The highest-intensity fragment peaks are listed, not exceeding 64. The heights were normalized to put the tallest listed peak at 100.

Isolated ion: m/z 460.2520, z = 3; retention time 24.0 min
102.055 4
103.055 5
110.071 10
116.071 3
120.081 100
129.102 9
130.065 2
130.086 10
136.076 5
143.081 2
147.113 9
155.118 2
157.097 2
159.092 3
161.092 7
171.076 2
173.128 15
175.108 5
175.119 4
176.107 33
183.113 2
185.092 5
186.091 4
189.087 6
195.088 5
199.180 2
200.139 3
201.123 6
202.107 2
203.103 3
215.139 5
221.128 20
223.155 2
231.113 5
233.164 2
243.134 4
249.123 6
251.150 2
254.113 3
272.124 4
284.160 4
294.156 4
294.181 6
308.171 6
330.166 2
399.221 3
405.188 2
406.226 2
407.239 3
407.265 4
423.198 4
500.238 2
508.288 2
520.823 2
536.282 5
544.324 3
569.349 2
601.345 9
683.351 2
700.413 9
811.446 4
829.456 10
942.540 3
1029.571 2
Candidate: FTTSIEVGHIFK
Assignment confidence: confident
Modifications: none; Calculated monoisotopic mass: 1377.7293 Da; Precursor error: +3.6 ppm; Share of listed intensity explained: 76%; Cleavages seen: 10 of 11; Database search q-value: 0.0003; Observed mass: 1377.734 Da
Peak labels: 120.081 [imm(F)], 221.128 [a_2], 173.128 [internal SI-CO], 130.086 [y_1-NH3], 829.456 [y_7], 110.071 [imm(H)], 129.102 [y_1-H2O], 700.413 [y_6], 601.345 [y_5], 147.113 [y_1], 161.092 [internal TS-CO], 294.181 [y_2], 249.123 [b_2], 308.171 [internal GHI], 201.123 [internal SI], 189.087 [internal TS], 195.088 [internal GH], 215.139 [internal IE-CO], 175.108 [internal TT-CO], 231.113 [b_2-H2O], 185.092 [internal TT-H2O], 294.156 [internal VGH], 102.055 [imm(E)], 407.265 [y_3], 423.198 [internal EVGH], 811.446 [y_7-H2O], 243.134 [internal IE], 942.540 [y_8], 203.103 [internal TT], 407.239 [internal VGHI], 399.221 [internal IEVG], 544.324 [y_4], 171.076 [internal TS-H2O], 157.097 [internal VG], 1029.571 [y_9], 406.226 [y_7-H2O²⁺], 251.150 [internal HI], 223.155 [internal HI-CO], 183.113 [internal SI-H2O], 330.166 [internal SIE]

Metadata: Digestion of the proteins employed trypsin. The fragmentation method was HCD, and the measurements were made on Q Exactive.